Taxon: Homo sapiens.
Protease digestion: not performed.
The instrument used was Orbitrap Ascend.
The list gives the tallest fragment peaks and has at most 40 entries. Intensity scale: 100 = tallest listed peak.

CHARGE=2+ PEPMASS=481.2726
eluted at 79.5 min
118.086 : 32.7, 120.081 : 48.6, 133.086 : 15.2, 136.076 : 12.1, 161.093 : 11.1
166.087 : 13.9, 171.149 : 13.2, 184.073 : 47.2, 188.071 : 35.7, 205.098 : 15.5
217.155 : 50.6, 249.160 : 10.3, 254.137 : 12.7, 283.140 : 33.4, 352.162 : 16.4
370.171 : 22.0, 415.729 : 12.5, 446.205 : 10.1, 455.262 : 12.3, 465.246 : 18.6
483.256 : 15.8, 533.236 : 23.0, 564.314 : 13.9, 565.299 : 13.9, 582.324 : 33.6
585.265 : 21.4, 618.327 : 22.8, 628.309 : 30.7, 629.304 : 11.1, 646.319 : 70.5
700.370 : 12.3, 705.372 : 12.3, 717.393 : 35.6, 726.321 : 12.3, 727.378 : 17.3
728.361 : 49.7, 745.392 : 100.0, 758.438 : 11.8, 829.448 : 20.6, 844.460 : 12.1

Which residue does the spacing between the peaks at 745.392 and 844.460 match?
gap=99.068; residue=valine (V); residue mass=99.068

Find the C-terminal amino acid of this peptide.
V (valine).

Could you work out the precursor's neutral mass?
960.531 Da, i.e. (m/z − 1.00728) × 2.

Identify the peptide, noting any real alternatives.
YPANSIVVV, probability 0.99

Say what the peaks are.
118.086 [y1] | 136.076 [immonium Y] | 217.155 [y2] | 283.140 [PAN internal] | 370.171 [PANS internal] | 446.205 [b4] | 483.256 [PANSI internal] | 533.236 [b5] | 582.324 [PANSIV internal] | 618.327 [a6] | 628.309 [b6-H2O] | 646.319 [b6] | 717.393 [a7] | 727.378 [b7-H2O] | 728.361 [b7-NH3] | 745.392 [b7] | 844.460 [b8]

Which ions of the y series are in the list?
y1 and y2.